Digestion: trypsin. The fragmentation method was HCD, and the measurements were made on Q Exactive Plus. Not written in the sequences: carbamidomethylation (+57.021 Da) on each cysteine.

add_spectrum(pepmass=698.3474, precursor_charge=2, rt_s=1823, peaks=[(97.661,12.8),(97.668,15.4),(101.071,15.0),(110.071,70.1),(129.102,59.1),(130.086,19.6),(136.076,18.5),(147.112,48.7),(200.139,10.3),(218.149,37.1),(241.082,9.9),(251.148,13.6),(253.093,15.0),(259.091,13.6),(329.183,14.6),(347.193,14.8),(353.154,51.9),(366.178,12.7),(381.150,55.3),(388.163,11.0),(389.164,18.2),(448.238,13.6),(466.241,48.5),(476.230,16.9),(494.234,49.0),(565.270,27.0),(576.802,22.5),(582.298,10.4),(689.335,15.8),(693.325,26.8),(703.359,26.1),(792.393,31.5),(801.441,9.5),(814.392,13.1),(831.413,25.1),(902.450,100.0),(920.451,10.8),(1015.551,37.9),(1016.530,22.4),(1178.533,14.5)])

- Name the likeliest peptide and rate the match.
  GADHLAQVQEEAK - confident

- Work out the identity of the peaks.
  101.071 -> a2; 110.071 -> H immonium; 129.102 -> y1-H2O; 130.086 -> y1-NH3; 147.112 -> y1; 200.139 -> y2-H2O; 218.149 -> y2; 241.082 -> int EE-H2O; 251.148 -> int HL; 253.093 -> int DH; 259.091 -> int EE; 329.183 -> y3-H2O; 347.193 -> y3; 353.154 -> a4; 366.178 -> int DHL; 381.150 -> b4; 466.241 -> a5; 476.230 -> y4; 494.234 -> b5; 565.270 -> b6; 576.802 -> y10^2; 689.335 -> precursor-H2O^2; 693.325 -> b7; 703.359 -> y6; 792.393 -> b8; 814.392 -> y7-NH3; 831.413 -> y7; 902.450 -> y8; 920.451 -> b9; 1015.551 -> y9; 1178.533 -> b11

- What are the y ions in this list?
  y1, y2, y3, y4, y6, y7, y8, y9 and y10.

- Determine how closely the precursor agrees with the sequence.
  Taking 698.3468 as the calculated m/z, the error equals +0.9 ppm.

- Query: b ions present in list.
  b4, b5, b6, b7, b8, b9 and b11.